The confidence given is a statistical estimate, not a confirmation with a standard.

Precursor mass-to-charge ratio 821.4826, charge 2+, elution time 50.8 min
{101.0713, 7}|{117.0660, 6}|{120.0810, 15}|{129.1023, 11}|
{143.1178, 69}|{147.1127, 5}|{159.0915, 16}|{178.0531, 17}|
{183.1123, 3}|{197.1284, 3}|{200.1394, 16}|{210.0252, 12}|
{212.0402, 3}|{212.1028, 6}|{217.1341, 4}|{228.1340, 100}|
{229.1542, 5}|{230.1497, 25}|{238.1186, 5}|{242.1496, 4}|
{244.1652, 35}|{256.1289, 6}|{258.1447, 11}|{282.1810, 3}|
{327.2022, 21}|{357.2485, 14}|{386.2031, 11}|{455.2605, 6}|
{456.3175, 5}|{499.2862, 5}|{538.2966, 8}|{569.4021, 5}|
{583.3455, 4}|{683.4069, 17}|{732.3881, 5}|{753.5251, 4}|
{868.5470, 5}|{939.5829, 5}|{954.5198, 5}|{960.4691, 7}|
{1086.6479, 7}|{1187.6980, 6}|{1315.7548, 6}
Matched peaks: 101.0713 = Q immonium, 120.0810 = F immonium, 129.1023 = y1-H2O, 143.1178 = a1, 147.1127 = y1, 200.1394 = a2, 228.1340 = b2, 244.1652 = y2, 327.2022 = b3, 357.2485 = y3, 386.2031 = int. GVQT, 455.2605 = b4, 456.3175 = y4, 538.2966 = b5-H2O, 569.4021 = y5, 753.5251 = y7, 868.5470 = y8, 939.5829 = y9, 960.4691 = b9, 1086.6479 = y10, 1187.6980 = y11, 1315.7548 = y12
Top hit: [+57.0215]-LGVQTFADALLVLPK
Probability correct: 70%
Neutral mass: 1640.951 Da

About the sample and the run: The sample analysed here came from Macrostomum lignano. Recorded for this sample: strain: DV1; material: adhesive footprints. The enzyme used for digestion was trypsin. Mass spectrometer Q Exactive, fragmentation HCD.